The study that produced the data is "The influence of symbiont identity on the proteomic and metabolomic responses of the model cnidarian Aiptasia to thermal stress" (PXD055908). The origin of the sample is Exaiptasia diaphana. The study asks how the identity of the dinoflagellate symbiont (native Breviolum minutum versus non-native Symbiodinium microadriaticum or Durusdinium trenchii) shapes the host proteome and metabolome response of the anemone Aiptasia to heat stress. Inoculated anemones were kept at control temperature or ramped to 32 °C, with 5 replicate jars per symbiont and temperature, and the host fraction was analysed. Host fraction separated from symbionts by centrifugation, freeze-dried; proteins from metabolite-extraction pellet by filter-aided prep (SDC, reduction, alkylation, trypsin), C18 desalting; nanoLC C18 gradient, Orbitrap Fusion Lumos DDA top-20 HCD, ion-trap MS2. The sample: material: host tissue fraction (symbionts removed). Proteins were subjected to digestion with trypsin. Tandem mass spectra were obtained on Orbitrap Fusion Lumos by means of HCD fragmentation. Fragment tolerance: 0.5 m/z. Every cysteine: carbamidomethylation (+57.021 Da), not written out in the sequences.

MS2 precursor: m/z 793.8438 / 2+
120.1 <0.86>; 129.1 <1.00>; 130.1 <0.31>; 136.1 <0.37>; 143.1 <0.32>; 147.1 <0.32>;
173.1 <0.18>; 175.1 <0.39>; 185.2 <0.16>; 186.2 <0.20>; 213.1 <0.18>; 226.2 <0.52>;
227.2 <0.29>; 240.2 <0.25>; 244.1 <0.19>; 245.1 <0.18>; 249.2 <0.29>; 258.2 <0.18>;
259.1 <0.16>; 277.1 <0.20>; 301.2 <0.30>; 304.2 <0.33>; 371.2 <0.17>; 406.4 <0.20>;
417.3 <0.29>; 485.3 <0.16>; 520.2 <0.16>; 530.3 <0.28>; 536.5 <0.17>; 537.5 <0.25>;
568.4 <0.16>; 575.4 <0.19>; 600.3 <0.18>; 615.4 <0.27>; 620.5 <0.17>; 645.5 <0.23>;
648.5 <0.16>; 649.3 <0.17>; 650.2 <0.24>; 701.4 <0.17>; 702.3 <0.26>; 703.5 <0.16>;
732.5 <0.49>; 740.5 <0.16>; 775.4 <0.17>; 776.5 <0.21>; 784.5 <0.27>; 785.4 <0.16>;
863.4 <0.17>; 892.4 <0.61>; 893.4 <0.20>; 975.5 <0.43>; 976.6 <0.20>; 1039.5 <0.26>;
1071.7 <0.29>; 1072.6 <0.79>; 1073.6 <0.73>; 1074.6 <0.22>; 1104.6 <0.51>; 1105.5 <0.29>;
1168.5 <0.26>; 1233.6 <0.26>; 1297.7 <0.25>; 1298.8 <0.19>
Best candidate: AAFEEM[+15.9949]CSDLIER (confident)
Modifications: oxidation on M6 | Calculated mass: 1585.6752 Da | Precursor error: -1.4 ppm | Share of listed intensity explained: 29% | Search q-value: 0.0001 | Protein: Heat shock 70 kDa protein 4-like (A0A913XJ67) | Organism: Exaiptasia diaphana
Ion assignments:
- imm(F), 120.1
- y7, 892.4
- y6, 732.5
- y1, 175.1
- y2, 304.2
- b2, 143.1
- y3, 417.3
- y4, 530.3
- y9, 1168.5
- y8, 1039.5
- y10, 1297.7
- y5, 645.5
- y7+i, 893.4
- y10+i, 1298.8
- y10(2+), 649.3
- y8(2+) or a5, 520.2